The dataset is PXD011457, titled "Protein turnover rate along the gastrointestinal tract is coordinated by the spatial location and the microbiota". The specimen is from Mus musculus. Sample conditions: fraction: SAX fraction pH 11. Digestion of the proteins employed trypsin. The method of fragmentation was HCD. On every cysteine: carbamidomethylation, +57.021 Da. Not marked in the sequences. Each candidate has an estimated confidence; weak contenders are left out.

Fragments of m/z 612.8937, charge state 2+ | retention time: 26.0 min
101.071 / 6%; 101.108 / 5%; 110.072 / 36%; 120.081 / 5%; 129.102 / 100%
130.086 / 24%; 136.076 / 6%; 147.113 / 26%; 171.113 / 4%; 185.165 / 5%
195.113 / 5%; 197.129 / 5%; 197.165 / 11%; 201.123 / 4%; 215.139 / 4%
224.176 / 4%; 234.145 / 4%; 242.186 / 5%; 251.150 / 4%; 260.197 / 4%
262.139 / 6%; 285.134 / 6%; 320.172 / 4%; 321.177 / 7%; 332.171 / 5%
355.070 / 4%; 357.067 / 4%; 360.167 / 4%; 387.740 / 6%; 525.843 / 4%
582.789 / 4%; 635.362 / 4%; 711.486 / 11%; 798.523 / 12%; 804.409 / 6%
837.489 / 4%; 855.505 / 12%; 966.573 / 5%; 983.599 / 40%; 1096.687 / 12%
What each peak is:
  101.07 imm Q
  101.11 a1
  129.10 y1-H2O
  130.09 y1-NH3
  147.11 y1
  224.18 b2-H2O
  242.19 b2
  260.20 y2
  711.49 y6
  798.52 y7
  966.57 y9-NH3
  983.60 y9
  1096.69 y10
Possible sequences:
- KIGQSPVRVLK: 99%
Modified residues: none
Formula: C55H101N17O14
Monoisotopic mass: 1223.7714 Da
Precursor error: +1.2 ppm
Intensity explained: 60%
Residues the ladder does not order: G3-Q4, P6-V9